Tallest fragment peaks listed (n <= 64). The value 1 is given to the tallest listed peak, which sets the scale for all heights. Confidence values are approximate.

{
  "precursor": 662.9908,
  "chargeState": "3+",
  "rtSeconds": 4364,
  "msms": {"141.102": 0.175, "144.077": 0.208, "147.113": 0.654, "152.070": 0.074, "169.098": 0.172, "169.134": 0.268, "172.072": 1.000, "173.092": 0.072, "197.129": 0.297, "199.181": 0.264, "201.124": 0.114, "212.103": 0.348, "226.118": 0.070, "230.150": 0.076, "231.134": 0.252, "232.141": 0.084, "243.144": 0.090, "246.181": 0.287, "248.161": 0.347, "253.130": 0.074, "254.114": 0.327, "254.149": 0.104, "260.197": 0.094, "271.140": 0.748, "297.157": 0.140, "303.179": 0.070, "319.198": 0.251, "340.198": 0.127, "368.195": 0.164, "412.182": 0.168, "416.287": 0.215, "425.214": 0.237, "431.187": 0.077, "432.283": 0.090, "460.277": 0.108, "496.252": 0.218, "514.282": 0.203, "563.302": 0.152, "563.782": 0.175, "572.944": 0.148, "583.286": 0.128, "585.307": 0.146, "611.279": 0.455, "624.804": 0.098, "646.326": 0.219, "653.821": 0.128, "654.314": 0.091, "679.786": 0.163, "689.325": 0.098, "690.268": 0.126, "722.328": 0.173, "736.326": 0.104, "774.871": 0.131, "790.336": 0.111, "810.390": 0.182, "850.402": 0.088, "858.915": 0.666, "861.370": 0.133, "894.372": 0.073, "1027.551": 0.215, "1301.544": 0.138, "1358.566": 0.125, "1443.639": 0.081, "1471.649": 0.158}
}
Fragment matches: {"172.072": "b2", "271.140": "b3", "858.915": "y16^2", "147.113": "y1", "254.114": "b3-NH3", "197.129": "int VP", "246.181": "y2", "169.134": "int VP-CO", "416.287": "y4", "1027.551": "y10", "144.077": "a2", "514.282": "y10^2", "810.390": "y15^2", "141.102": "int PA-CO", "169.098": "int PA", "412.182": "int PAQD", "368.195": "b4", "572.944": "y16^3", "297.157": "int PAQ", "774.871": "y14^2", "340.198": "a4", "254.149": "int GVP", "243.144": "a3", "850.402": "y16-NH3^2", "253.130": "b3-H2O"}
Call: NGVPAQDYDGPRDADGIVK
Assignment confidence: highly likely
Mods: none
Calculated mass: 1985.9443 Da
Matched intensity: 54%
Cleavages seen: 8 of 18
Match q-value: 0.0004
Organism: Caenorhabditis elegans
Precursor neutral mass: 1985.951 Da
Order taken from the database: N1-G2, Q6-D9, G10-D15, G16-I17

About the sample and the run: The study covers Caenorhabditis elegans and Homo sapiens. The protease here was trypsin. MS/MS on Q Exactive HF, fragmentation by HCD.